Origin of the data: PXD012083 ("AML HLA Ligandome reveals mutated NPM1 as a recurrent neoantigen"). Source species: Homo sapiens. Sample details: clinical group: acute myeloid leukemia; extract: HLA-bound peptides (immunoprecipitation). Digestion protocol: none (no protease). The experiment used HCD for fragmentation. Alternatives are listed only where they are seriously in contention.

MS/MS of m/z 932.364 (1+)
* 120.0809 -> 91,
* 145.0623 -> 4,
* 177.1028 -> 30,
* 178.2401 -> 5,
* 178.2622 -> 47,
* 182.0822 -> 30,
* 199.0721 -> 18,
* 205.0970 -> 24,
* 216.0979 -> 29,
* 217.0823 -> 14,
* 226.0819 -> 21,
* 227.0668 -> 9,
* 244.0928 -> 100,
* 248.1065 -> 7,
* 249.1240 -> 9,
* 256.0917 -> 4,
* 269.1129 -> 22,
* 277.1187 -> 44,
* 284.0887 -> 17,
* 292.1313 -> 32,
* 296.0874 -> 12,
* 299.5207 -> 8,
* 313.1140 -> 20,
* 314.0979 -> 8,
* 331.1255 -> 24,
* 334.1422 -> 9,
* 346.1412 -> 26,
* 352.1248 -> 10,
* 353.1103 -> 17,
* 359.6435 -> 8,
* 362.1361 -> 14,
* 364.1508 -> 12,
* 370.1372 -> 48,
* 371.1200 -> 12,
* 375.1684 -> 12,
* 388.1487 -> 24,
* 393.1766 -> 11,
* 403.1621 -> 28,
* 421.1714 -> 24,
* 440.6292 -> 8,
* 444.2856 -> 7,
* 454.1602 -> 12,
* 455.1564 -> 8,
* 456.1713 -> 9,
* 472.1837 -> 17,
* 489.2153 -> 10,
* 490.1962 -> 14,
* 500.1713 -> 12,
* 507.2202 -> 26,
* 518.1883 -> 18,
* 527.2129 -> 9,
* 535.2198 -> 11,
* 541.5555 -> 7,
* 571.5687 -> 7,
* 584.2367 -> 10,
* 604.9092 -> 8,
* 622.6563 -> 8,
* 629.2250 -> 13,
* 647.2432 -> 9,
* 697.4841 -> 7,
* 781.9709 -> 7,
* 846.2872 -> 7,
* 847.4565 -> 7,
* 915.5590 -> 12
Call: NESGFESY
Confidence: 0.99
PTMs: none | Monoisotopic mass: 931.3559 Da | Matched intensity: 49% | Cleavages seen: 6 of 7 | Protein: DNA (cytosine-5)-methyltransferase 1 (DNMT1, P26358) | Protein positions: 392-399
Annotation: b2 244.0928; imm F 120.0809; b4-H2O 370.1372; internal SGF 292.1313; y1 182.0822; a2 216.0979; a5 507.2202; internal FES-H2O 346.1412; internal ESGF 421.1714; b4 388.1487; b3 331.1255; y2 269.1129; b5-NH3 518.1883; b4-NH3 371.1200; internal FES 364.1508; b5 535.2198; y5-H2O 584.2367; y4-H2O 527.2129; internal GFE 334.1422; b6-NH3 647.2432